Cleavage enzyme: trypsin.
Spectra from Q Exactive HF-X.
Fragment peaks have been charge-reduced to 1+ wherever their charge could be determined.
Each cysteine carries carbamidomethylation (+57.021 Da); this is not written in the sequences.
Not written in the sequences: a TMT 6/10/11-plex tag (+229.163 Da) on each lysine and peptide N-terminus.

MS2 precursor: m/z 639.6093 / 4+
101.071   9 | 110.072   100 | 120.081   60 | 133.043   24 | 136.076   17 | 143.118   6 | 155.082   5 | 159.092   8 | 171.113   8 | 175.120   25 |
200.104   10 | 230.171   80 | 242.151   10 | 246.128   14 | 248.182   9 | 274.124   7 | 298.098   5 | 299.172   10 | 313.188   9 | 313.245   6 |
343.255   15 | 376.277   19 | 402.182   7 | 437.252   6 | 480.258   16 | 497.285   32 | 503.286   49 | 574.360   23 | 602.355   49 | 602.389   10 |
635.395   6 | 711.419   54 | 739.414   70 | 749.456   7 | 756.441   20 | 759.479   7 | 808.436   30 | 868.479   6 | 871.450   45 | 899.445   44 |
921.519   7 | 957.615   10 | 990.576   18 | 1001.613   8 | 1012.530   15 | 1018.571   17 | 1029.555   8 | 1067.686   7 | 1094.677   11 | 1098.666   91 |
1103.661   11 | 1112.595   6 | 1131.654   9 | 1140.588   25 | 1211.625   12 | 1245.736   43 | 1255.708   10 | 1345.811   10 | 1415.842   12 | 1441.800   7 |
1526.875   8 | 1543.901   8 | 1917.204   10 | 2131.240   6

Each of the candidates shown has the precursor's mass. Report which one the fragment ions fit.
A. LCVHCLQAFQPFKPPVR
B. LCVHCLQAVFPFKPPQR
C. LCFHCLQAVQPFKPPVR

Answer: B

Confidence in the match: 99%
Labelled peaks: 101.07 imm(Q) | 110.07 imm(H) | 120.08 imm(F) | 133.04 imm(C(cam)) | 143.12 internal-AV-CO | 171.11 internal-AV | 175.12 y1 | 200.10 internal-QA | 230.17 cleaved tag | 242.15 internal-LQ | 246.13 internal-CL-CO | 274.12 internal-CL | 298.10 internal-HC | 299.17 internal-QAV | 313.19 internal-LQA | 343.26 b1 | 402.18 internal-CLQ | 480.26 y4-NH3 | 497.29 y4 | 503.29 b2 | 574.36 a3 | 602.36 b3 | 602.39 internal-PFK | 711.42 a4 | 739.41 b4 | 749.46 internal-FPFK | 871.45 a5 | 899.45 b5 | 1001.61 y6 | 1012.53 b6 | 1018.57 y15-NH3(2+) | 1098.67 y7 | 1112.60 a7 | 1140.59 b7 | 1211.63 b8 | 1245.74 y8 | 1415.84 y10 | 1526.88 y11-NH3 | 1543.90 y11